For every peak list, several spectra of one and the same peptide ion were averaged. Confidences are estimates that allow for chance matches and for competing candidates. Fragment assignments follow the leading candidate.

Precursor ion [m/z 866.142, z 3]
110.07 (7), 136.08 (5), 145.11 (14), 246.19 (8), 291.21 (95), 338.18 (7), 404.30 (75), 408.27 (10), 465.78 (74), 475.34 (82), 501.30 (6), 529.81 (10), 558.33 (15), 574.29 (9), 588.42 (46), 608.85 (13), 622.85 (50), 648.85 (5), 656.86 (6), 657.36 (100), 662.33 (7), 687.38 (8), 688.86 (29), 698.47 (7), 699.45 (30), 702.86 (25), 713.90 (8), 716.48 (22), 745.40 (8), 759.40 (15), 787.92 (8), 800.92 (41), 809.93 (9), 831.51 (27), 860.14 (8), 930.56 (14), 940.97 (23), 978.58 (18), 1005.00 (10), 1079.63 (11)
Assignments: 291.21 = y1 +K[iTRAQ4plex]; 404.30 = y2 +L; 475.34 = y3 +A; 588.42 = y4 +L; 716.48 = y5 +Q; 831.51 = y6 +D; 978.58 = y7 +F; 1079.63 = y8 +T; 408.27 = b4++; 930.56 = b5 +D; 465.78 = b5++; 501.30 = b6++ +A; 529.81 = b7++ +G; 558.33 = b8++ +G; 622.85 = b9++ +E; 702.86 = b10++ +C[Carbamidomethyl]; 759.40 = b11++ +L; 809.93 = b12++ +T; 940.97 = b14++ +FD; 1005.00 = b15++ +Q; 699.45 = y5-NH3; 800.92 = b12-H2O++; 860.14 = precursor-H2O+++; 145.11 = intact tag
Call: [iTRAQ4plex]-K[iTRAQ4plex]RIEDAGGEC[Carbamidomethyl]LTFDQLALK[iTRAQ4plex]
P(correct): 99%
Chemical formula: C105[13C]9H190N29[15N]3O34S | Monoisotopic mass: 2595.4056 Da | Order taken from the database: K1-E4

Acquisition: Sample origin: Plasmodium falciparum. Tandem mass spectra were obtained by HCD.